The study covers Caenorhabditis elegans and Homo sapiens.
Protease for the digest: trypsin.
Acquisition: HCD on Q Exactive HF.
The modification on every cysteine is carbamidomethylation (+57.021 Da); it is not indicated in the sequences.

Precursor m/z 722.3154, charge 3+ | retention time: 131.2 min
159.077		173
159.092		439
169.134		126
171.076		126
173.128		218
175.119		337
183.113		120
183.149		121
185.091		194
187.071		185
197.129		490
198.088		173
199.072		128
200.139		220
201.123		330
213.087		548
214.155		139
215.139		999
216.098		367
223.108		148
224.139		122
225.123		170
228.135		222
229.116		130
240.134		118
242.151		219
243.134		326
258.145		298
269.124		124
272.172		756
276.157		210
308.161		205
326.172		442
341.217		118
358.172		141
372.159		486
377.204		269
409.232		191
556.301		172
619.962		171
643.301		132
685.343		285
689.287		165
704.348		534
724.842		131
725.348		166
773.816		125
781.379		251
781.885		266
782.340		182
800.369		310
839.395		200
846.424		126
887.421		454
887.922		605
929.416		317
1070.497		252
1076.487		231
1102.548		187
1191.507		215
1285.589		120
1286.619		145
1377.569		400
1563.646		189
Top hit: GTGGESIWGEDFEDEFHPR, confident, 99%
Mods: none
Precursor error: +5.1 ppm
Bond coverage: 13 of 18
Protein's organism: Caenorhabditis elegans
Observed mass: 2163.924 Da
Stretches of unproven order: G1-T2, G4-I7, G9-E10
Ions assigned: 175.12 [y1] | 272.17 [y2] | 409.23 [y3] | 556.30 [y4] | 685.34 [y5] | 800.37 [y6] | 929.42 [y7] | 1076.49 [y8] | 1191.51 [y9] | 1377.57 [y11] | 689.29 [y11^2] | 1563.65 [y12] | 159.08 [b2] | 216.10 [b3] | 773.82 [y12-NH3^2] | 198.09 [b3-H2O] | 159.09 [W immonium]